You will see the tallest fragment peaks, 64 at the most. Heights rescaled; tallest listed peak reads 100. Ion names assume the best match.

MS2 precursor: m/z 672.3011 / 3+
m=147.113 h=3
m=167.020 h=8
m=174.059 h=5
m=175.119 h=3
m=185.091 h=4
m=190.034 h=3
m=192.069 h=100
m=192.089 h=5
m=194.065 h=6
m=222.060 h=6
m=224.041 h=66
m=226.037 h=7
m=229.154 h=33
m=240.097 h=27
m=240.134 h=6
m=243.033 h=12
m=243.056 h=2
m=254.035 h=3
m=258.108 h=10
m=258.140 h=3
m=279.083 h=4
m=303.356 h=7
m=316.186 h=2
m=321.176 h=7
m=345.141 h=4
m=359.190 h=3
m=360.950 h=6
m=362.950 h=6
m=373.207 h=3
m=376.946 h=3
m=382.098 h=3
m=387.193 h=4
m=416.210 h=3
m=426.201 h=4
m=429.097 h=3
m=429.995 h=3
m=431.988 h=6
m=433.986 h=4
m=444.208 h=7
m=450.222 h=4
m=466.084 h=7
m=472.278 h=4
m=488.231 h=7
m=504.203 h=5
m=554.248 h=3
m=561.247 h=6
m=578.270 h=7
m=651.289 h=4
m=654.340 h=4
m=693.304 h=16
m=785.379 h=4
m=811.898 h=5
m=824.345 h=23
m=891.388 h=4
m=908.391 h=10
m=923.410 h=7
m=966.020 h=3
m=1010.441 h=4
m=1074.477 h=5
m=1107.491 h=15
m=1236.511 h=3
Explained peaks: [(147.113, "y1 +K"), (321.176, "y3 +SS"), (450.222, "y4 +E"), (578.270, "y5 +Q"), (693.304, "y6 +D"), (824.345, "y7 +M"), (923.410, "y8 +V"), (1010.441, "y9 +S"), (1107.491, "y10 +P"), (554.248, "y10^2"), (258.108, "b2 +(+42.01)-SQ"), (908.391, "b7"), (891.388, "b15^2"), (561.247, "y5-NH3"), (240.097, "b2-H2O"), (504.203, "b4-H2O"), (1074.477, "b9-H2O"), (345.141, "int QES"), (359.190, "int TEK"), (488.231, "int TEKE")]
Possible peptides:
#1 (+42.01)-SQYTEKEPSVMDQESSK [very high]
Chemical formula: C83H131N21O35S; Precursor mass error: -1.1 ppm; Intensity explained: 31%; Cleavages seen: 11 of 16; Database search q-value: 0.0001; Organism: Mus musculus

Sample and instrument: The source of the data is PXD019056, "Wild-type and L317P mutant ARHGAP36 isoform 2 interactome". The specimen is from Mus musculus. Experimental condition: strain: NIH-3T3; material: fibroblast cells; treatment: retroviral transduction of ARHGAP36-LAP; time: 24 hours after transduction; medium: DMEM with 10% calf serum; extract: LAP tandem affinity purification (anti-GFP and S-protein beads), on-bead digest. Proteins were proteolysed with trypsin.